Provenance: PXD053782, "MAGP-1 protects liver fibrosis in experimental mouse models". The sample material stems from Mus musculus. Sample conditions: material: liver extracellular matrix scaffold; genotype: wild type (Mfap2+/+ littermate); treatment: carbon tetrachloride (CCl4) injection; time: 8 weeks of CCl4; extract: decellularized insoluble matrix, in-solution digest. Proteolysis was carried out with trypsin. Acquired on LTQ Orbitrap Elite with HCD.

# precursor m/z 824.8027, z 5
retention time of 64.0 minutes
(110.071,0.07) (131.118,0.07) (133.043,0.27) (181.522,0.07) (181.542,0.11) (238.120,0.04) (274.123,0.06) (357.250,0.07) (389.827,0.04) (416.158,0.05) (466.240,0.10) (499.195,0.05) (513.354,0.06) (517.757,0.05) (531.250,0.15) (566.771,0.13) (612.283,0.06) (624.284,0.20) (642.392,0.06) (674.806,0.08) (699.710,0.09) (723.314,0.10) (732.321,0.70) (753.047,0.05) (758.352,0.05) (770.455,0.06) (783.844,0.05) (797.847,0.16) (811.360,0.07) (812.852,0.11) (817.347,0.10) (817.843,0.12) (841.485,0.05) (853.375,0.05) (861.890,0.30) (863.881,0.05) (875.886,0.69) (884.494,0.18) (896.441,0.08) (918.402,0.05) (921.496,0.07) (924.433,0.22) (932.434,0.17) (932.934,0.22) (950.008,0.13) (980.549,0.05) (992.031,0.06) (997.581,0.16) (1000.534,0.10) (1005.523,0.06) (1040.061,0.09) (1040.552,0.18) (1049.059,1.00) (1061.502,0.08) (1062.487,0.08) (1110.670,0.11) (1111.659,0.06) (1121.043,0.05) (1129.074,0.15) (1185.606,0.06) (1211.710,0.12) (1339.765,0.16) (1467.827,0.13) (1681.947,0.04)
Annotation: 357.250 -> y3 +PIK, 513.354 -> y4 +R, 642.392 -> y5 +E, 770.455 -> y6 +Q, 884.494 -> y7 +N, 997.581 -> y8 +L, 1110.670 -> y9 +L, 1211.710 -> y10 +T, 1339.765 -> y11 +Q, 1467.827 -> y12 +Q, 1681.947 -> y14 +TL, 841.485 -> y14²⁺, 921.496 -> y15²⁺ +C(+57.02), 950.008 -> y16²⁺ +G, 1000.534 -> y17²⁺ +T, 1049.059 -> y18²⁺ +P, 699.710 -> y18³⁺, 1129.074 -> y19²⁺ +C(+57.02), 753.047 -> y19³⁺, 1185.606 -> y20²⁺ +L, 466.240 -> b4, 811.360 -> b8, 924.433 -> b9 +L, 1061.502 -> b10 +H, 531.250 -> b10²⁺, 566.771 -> b11²⁺ +A, 624.284 -> b12²⁺ +D, 674.806 -> b13²⁺ +T, 732.321 -> b14²⁺ +D, 797.847 -> b15²⁺ +M, 875.886 -> b17²⁺ +GV, 932.434 -> b18²⁺ +L, 980.549 -> y8-NH3, 992.031 -> y17-NH3²⁺, 1040.061 -> y18-H2O²⁺, 1040.552 -> y18-NH3²⁺, 723.314 -> b14-H2O²⁺, 817.347 -> b16-H2O²⁺, 817.843 -> b16-NH3²⁺, 896.441 -> a9, 274.123 -> int. C(+57.02)L, 416.158 -> int. C(+57.02)PTG, 110.071 -> imm(H), 133.043 -> imm(C(cam)), 932.934 -> b18²⁺ iso1
Peptide call: RPPDAGGC(+57.02)LHADTDMGVLC(+57.02)PTGC(+57.02)TLQQTLLNQERPIK
Confidence: 0.99
Not ruled out: n/a
Modifications: carbamidomethylation on C8, carbamidomethylation on C19 and carbamidomethylation on C23
Chemical formula: C171H283N53O57S4
Precursor mass error: +0.3 ppm
Intensity explained: 83%
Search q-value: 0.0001
Residues the ladder does not order: R1-D4, A5-C8, G16-V17, T24-L25, P35-K37